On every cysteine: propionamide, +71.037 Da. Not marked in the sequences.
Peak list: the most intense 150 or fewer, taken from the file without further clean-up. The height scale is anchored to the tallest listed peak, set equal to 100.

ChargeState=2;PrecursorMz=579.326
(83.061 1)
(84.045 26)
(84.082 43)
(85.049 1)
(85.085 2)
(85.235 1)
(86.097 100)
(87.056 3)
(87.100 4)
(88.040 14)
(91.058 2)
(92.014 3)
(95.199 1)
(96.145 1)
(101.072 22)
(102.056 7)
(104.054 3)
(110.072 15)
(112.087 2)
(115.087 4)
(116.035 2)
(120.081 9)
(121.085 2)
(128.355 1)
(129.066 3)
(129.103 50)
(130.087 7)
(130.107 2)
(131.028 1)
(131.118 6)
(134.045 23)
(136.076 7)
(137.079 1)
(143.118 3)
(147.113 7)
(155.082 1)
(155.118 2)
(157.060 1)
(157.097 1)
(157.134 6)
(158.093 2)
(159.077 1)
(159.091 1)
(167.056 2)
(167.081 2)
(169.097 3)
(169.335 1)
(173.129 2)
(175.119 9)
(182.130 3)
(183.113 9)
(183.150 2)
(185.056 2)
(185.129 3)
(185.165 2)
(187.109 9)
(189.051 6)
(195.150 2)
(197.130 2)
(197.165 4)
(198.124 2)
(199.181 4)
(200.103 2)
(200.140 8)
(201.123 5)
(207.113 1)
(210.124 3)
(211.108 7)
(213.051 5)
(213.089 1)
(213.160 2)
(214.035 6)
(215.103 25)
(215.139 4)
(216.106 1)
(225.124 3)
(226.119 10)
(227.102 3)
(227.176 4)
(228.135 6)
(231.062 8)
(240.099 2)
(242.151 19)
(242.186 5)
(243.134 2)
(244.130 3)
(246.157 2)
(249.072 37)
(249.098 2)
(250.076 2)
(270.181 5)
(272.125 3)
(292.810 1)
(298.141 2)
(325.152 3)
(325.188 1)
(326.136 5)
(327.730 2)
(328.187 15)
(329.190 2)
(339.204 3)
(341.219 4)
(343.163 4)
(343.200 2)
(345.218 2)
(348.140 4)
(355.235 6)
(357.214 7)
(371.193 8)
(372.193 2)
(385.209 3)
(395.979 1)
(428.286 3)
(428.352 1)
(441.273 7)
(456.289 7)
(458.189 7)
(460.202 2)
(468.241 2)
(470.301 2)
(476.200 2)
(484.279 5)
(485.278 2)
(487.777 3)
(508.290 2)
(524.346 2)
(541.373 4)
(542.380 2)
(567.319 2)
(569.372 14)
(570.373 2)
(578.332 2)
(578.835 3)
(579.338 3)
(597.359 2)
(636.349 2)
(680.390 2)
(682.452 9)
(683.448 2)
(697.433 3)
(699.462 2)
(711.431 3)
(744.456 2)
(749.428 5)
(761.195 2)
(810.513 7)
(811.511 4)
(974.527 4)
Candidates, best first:
#1 LKDVLLQVDD (prob. 99%)
Elemental formula: C51H88N12O18
Theoretical neutral mass: 1156.6340 Da
Share of listed intensity explained: 48%
Cleavages seen: 8 of 9
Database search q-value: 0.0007
Protein: Myosin-9 (MYH9, P35579)
Species: Homo sapiens
Termini: one end was not made by the enzyme
Stretches of unproven order: L1-K2
Peak identities: 84.045 (imm Q-NH3) | 84.082 (imm K-NH3) | 85.049 (imm Q-NH3 M+1) | 85.085 (imm K-NH3 M+1) | 86.097 (imm L/I) | 87.100 (imm L/I M+1) | 88.040 (imm D) | 101.072 (imm Q) | 116.035 (y1-H2O) | 134.045 (y1) | 231.062 (y2-H2O) | 242.186 (b2) | 249.072 (y2) | 250.076 (y2 M+1) | 328.187 (internal-DVL) | 329.190 (internal-DVL M+1) | 339.204 (b3-H2O) | 341.219 (internal-LQV) | 343.163 (internal-QVD) | 343.200 (internal-KDV) | 348.140 (y3) | 355.235 (internal-LLQ) | 357.214 (b3) | 428.286 (a4) | 441.273 (internal-DVLL) | 456.289 (b4) | 458.189 (y4-H2O) | 476.200 (y4) | 541.373 (a5) | 542.380 (a5 M+1) | 569.372 (b5) | 570.373 (b5 M+1) | 682.452 (b6) | 810.513 (b7) | 811.511 (b7 M+1)

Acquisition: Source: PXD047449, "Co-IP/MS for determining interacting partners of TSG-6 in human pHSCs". This one is from Homo sapiens. Peptides were produced with trypsin as the protease. Peptides were fragmented with HCD and the spectra were recorded on Orbitrap Fusion.